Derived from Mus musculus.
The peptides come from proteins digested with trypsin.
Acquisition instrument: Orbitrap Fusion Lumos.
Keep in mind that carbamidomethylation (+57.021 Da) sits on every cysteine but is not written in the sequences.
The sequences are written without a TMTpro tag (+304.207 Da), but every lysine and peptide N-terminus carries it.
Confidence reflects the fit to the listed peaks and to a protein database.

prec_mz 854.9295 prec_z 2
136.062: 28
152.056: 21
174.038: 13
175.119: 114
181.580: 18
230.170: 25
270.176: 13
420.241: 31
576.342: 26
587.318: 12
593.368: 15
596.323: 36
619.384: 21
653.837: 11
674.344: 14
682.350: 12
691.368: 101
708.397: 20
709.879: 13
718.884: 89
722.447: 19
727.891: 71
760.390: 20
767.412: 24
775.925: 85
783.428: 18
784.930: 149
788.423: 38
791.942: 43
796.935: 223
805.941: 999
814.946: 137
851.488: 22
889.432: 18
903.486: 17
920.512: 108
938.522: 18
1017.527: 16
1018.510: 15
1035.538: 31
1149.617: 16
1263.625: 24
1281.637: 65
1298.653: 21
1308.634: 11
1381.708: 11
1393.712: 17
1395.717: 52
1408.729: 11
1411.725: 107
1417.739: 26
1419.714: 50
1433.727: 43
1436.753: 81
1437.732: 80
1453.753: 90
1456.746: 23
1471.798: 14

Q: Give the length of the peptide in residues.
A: Length: 8 residues.

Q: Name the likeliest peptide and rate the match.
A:
* DRDS[Phospho]EKDR (99%)

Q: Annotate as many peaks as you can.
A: 175.119 y1, 420.241 b1, 576.342 b2, 596.323 y7-H3PO4^2+, 674.344 b3-NH3, 691.368 b3, 718.884 b7-H3PO4^2+, 722.447 y3, 760.390 b4-H3PO4, 805.941 prec-H3PO4^2+, 851.488 y4, 889.432 b5-H3PO4, 920.512 y5-H3PO4, 1035.538 y6-H3PO4, 1419.714 b6, 1436.753 b7-H3PO4

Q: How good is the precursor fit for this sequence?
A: Theory gives m/z 854.9292; the error is then +0.4 ppm.

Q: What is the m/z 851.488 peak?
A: It is y4 at m/z 851.488: the last 4 residues (EKDR), charge 1+.